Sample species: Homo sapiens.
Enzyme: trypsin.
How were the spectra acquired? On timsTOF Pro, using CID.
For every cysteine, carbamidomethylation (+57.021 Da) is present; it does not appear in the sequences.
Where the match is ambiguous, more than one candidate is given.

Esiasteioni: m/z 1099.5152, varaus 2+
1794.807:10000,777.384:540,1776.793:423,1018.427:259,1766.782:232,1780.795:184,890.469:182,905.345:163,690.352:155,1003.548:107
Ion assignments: b17+ = 1794.807; b10-NH3+ = 1018.427; b17-H2O+ = 1776.793
Candidates, best first:
1. SQSTSDSLTQEVATFPDQEK (prob. 30%)
Measured neutral mass: 2197.016 Da